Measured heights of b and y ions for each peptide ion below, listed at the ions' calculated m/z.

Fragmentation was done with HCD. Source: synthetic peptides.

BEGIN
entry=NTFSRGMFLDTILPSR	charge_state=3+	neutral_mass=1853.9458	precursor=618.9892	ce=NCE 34
mz:175.12 int:430 = y1
mz:180.11 int:50 = y3²⁺
mz:216.10 int:180 = b2
mz:359.20 int:940 = y3
mz:472.29 int:1000 = y4
mz:585.27 int:30 = b10²⁺
mz:585.37 int:450 = y5
mz:606.30 int:30 = b5
mz:686.42 int:490 = y6
mz:746.90 int:130 = y13²⁺
mz:794.36 int:220 = b7
mz:797.41 int:40 = b14²⁺
mz:801.45 int:540 = y7
mz:820.43 int:470 = y14²⁺
mz:870.96 int:60 = y15²⁺
mz:914.53 int:80 = y8
mz:941.43 int:390 = b8
mz:1054.51 int:110 = b9
mz:1169.54 int:230 = b10
mz:1249.66 int:50 = y11
mz:1270.59 int:80 = b11
END

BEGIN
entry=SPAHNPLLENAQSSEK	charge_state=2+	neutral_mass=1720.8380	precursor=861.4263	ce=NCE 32
mz:147.11 int:70 = y1
mz:185.09 int:90 = b2
mz:256.13 int:30 = b3
mz:276.16 int:50 = y2
mz:363.19 int:80 = y3
mz:393.19 int:230 = b4
mz:450.22 int:140 = y4
mz:507.23 int:510 = b5
mz:537.27 int:20 = b10²⁺
mz:572.79 int:30 = b11²⁺
mz:578.28 int:70 = y5
mz:604.28 int:20 = b6
mz:608.31 int:30 = y11²⁺
mz:649.32 int:70 = y6
mz:717.37 int:50 = b7
mz:733.87 int:160 = y13²⁺
mz:763.36 int:160 = y7
mz:769.38 int:40 = y14²⁺
mz:817.91 int:60 = y15²⁺
mz:830.45 int:60 = b8
mz:892.40 int:160 = y8
mz:959.49 int:50 = b9
mz:1005.48 int:150 = y9
mz:1073.54 int:40 = b10
mz:1118.57 int:50 = y10
mz:1144.57 int:50 = b11
mz:1215.62 int:1000 = y11
mz:1329.66 int:300 = y12
mz:1466.72 int:30 = y13
END

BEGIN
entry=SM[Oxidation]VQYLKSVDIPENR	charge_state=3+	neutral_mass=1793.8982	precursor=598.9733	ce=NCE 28
mz:175.12 int:30 = y1
mz:235.07 int:470 = b2
mz:258.13 int:320 = y4²⁺
mz:289.16 int:120 = y2
mz:334.14 int:120 = b3
mz:418.20 int:40 = y3
mz:462.20 int:70 = b4
mz:477.24 int:20 = b8²⁺
mz:515.26 int:1000 = y4
mz:529.29 int:120 = y9²⁺
mz:584.29 int:130 = b10²⁺
mz:585.83 int:70 = y10²⁺
mz:625.27 int:70 = b5
mz:628.34 int:300 = y5
mz:667.36 int:160 = y11²⁺
mz:731.39 int:250 = y12²⁺
mz:738.35 int:80 = b6
mz:743.37 int:430 = y6
mz:780.92 int:660 = y13²⁺
mz:842.44 int:80 = y7
mz:929.47 int:220 = y8
mz:953.48 int:60 = b8
mz:1057.56 int:80 = y9
mz:1167.57 int:140 = b10
mz:1170.65 int:20 = y10
END

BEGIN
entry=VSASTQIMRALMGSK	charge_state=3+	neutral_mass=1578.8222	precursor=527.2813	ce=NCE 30
mz:147.11 int:70 = y1
mz:187.11 int:150 = b2
mz:234.14 int:30 = y2
mz:258.14 int:20 = b3
mz:291.17 int:90 = y3
mz:422.21 int:60 = y4
mz:503.78 int:10 = y9²⁺
mz:567.81 int:40 = y10²⁺
mz:574.28 int:20 = b6
mz:618.33 int:110 = y11²⁺
mz:661.85 int:290 = y12²⁺
mz:687.37 int:10 = b7
mz:697.37 int:760 = y13²⁺
mz:740.88 int:1000 = y14²⁺
mz:762.43 int:20 = y7
mz:893.47 int:50 = y8
mz:1006.55 int:30 = y9
END

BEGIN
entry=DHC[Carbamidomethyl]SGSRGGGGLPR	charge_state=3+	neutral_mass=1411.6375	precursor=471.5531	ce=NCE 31
mz:175.12 int:20 = y1
mz:253.09 int:310 = b2
mz:272.17 int:20 = y2
mz:413.12 int:50 = b3
mz:457.25 int:70 = y10²⁺
mz:500.77 int:350 = y11²⁺
mz:514.70 int:10 = b11²⁺
mz:556.32 int:10 = y6
mz:571.24 int:10 = b12²⁺
mz:580.78 int:1000 = y12²⁺
mz:613.34 int:50 = y7
END

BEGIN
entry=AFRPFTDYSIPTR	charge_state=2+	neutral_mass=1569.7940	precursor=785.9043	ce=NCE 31
mz:175.12 int:470 = y1
mz:219.11 int:120 = b2
mz:373.22 int:250 = y3
mz:375.21 int:610 = b3
mz:486.30 int:40 = y4
mz:573.34 int:60 = y5
mz:598.80 int:110 = y10²⁺
mz:676.85 int:80 = y11²⁺
mz:720.38 int:20 = b6
mz:736.40 int:960 = y6
mz:750.39 int:20 = y12²⁺
mz:835.41 int:800 = b7
mz:851.43 int:90 = y7
mz:952.47 int:130 = y8
mz:998.47 int:50 = b8
mz:1085.51 int:150 = b9
mz:1099.54 int:140 = y9
mz:1196.59 int:1000 = y10
mz:1198.59 int:320 = b10
mz:1352.70 int:50 = y11
mz:1396.69 int:80 = b12
END

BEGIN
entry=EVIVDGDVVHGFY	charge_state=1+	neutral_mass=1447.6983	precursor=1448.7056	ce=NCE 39
mz:182.08 int:80 = y1
mz:229.12 int:1000 = b2
mz:329.15 int:40 = y2
mz:342.20 int:580 = b3
mz:386.17 int:20 = y3
mz:441.27 int:90 = b4
mz:523.23 int:320 = y4
mz:556.30 int:40 = b5
mz:613.32 int:30 = b6
mz:622.30 int:30 = y5
mz:728.35 int:160 = b7
mz:827.41 int:40 = b8
END

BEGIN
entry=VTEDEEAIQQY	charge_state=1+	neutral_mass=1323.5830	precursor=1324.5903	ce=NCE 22
mz:182.08 int:10 = y1
mz:310.14 int:60 = y2
mz:438.20 int:210 = y3
mz:551.28 int:100 = y4
mz:574.24 int:40 = b5
mz:622.32 int:120 = y5
mz:703.28 int:110 = b6
mz:751.36 int:60 = y6
mz:774.32 int:620 = b7
mz:880.40 int:20 = y7
mz:887.40 int:1000 = b8
mz:995.43 int:20 = y8
mz:1015.46 int:560 = b9
mz:1124.47 int:30 = y9
mz:1143.52 int:590 = b10
END

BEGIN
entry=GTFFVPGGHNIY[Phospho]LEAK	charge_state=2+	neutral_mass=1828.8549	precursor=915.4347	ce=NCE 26
mz:147.11 int:30 = y1
mz:218.15 int:60 = y2
mz:306.14 int:90 = b3
mz:453.21 int:260 = b4
mz:552.28 int:160 = b5
mz:639.80 int:750 = y11²⁺
mz:689.33 int:150 = y12²⁺
mz:703.31 int:30 = y5
mz:762.87 int:50 = y13²⁺
mz:763.38 int:20 = b8
mz:806.86 int:30 = b14²⁺
mz:836.40 int:50 = y14²⁺
mz:886.92 int:10 = y15²⁺
mz:900.44 int:20 = b9
mz:930.43 int:20 = y7
mz:1067.49 int:20 = y8
mz:1124.51 int:30 = y9
mz:1181.54 int:50 = y10
mz:1278.59 int:1000 = y11
mz:1377.66 int:30 = y12
mz:1612.72 int:20 = b14
mz:1683.76 int:10 = b15
END

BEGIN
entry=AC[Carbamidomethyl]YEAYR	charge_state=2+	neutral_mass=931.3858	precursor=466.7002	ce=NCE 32
mz:175.12 int:140 = y1
mz:232.08 int:240 = b2
mz:338.18 int:60 = y2
mz:409.22 int:280 = y3
mz:431.18 int:30 = y6²⁺
mz:538.26 int:420 = y4
mz:701.33 int:1000 = y5
mz:861.36 int:60 = y6
END

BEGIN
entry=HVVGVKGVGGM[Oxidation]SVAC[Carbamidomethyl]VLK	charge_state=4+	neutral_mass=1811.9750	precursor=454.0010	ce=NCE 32
mz:147.11 int:270 = y1
mz:237.13 int:470 = b2
mz:260.20 int:260 = y2
mz:295.67 int:20 = y5²⁺
mz:336.20 int:110 = b3
mz:339.21 int:90 = b7²⁺
mz:345.20 int:30 = y6²⁺
mz:346.52 int:30 = b11³⁺
mz:359.27 int:110 = y3
mz:375.53 int:20 = b12³⁺
mz:388.74 int:50 = b8²⁺
mz:393.22 int:280 = b4
mz:417.25 int:30 = b9²⁺
mz:445.76 int:320 = b10²⁺
mz:492.29 int:320 = b5
mz:519.30 int:290 = y4
mz:562.80 int:100 = b12²⁺
mz:590.33 int:1000 = y5
mz:620.39 int:30 = b6
mz:689.40 int:110 = y6
mz:776.43 int:140 = y7
END

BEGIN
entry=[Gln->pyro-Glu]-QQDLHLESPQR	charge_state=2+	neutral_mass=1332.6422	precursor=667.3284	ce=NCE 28
mz:175.12 int:150 = y1
mz:240.10 int:60 = b2
mz:303.18 int:20 = y2
mz:355.12 int:310 = b3
mz:400.23 int:280 = y3
mz:433.73 int:890 = y7²⁺
mz:468.21 int:30 = b4
mz:487.26 int:680 = y4
mz:490.27 int:280 = y8²⁺
mz:547.78 int:110 = y9²⁺
mz:605.27 int:800 = b5
mz:616.30 int:810 = y5
mz:718.35 int:320 = b6
mz:729.39 int:1000 = y6
mz:847.39 int:320 = b7
mz:866.45 int:370 = y7
mz:934.43 int:120 = b8
mz:979.53 int:10 = y8
mz:1094.56 int:20 = y9
mz:1159.54 int:50 = b10
END

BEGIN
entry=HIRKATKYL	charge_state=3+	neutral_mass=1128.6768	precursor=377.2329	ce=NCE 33
mz:132.10 int:510 = y1
mz:204.13 int:40 = b3²⁺
mz:251.15 int:250 = b2
mz:268.18 int:90 = b4²⁺
mz:295.17 int:140 = y2
mz:303.70 int:60 = b5²⁺
mz:354.22 int:150 = b6²⁺
mz:407.25 int:90 = b3
mz:418.27 int:1000 = b7²⁺
mz:423.26 int:40 = y3
mz:440.27 int:70 = y7²⁺
mz:496.82 int:50 = y8²⁺
mz:499.80 int:190 = b8²⁺
mz:535.35 int:110 = b4
mz:606.38 int:150 = b5
mz:707.43 int:200 = b6
mz:835.53 int:110 = b7
mz:879.54 int:70 = y7
END